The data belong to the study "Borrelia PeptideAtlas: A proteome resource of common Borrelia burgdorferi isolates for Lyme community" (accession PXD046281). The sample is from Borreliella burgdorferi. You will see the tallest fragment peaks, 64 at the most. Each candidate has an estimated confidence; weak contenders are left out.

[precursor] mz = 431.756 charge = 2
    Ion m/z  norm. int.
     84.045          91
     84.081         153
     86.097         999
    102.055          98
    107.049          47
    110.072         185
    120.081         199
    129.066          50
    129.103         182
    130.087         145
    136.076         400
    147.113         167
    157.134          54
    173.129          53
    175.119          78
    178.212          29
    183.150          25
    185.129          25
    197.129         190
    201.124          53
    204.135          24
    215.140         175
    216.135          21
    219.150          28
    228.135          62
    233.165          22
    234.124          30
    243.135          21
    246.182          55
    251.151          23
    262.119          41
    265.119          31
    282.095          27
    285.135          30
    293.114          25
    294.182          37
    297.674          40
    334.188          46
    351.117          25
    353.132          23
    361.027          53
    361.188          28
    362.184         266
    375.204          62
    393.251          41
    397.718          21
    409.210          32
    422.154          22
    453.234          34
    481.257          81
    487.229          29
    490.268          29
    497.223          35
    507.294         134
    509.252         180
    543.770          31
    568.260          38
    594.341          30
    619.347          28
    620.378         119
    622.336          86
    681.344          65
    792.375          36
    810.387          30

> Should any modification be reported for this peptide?
Yes. Mods: acetylation on the N-terminus.

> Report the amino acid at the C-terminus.
Residue: lysine (K).

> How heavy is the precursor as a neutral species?
861.497 Da [(m/z − 1.00728) × 2].

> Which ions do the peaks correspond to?
y1 +K	147.113
y2 +F	294.182
y3 +V	393.251
y4 +N	507.294
y5 +I	620.378
b2 +[Acetyl]-SL	243.135
y1-H2O	129.103
y1-NH3	130.087
y4-NH3	490.268
b4-NH3	453.234
a1	102.055
a2	215.140
internal-NVF	361.188
Imm-K-NH3	84.081
Imm-L/I	86.097
Imm-F	120.081

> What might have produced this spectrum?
{"[Acetyl]-SLINVFK": 0.99}

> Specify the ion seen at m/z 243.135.
That peak, m/z 243.135, is b2: the first 2 residues (SL), charge 1+.

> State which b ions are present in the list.
b2.

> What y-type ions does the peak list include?
y1, y2, y3, y4 and y5.